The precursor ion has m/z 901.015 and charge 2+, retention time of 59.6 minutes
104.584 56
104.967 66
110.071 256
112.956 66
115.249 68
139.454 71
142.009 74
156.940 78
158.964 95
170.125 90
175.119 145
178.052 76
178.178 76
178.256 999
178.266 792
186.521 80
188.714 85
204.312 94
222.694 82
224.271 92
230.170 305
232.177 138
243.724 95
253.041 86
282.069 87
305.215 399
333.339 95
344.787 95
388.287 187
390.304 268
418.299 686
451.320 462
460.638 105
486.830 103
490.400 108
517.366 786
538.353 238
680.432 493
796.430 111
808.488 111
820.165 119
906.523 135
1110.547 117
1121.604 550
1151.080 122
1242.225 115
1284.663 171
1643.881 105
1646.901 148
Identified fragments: 517.37 -> b2; 418.30 -> b1; 1121.60 -> y7; 680.43 -> b3; 451.32 -> y1; 305.22 -> intact tag; 390.30 -> a1; 538.35 -> y2; 1284.66 -> y8; 906.52 -> b5; 796.43 -> y4
Call: [TMTpro]-LVYPEVEESK[TMTpro], firm, 99%
Formula: C70[13C]14H135N13[15N]4O25
Cleavages seen: 7 of 9
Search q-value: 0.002
Neutral mass: 1800.015 Da

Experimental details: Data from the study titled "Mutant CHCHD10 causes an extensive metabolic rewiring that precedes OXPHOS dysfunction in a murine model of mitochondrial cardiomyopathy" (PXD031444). The material is from Mus musculus. Recorded for this sample: material: heart. Digested with trypsin. Tandem mass spectra were obtained on Orbitrap Fusion Lumos by means of HCD fragmentation.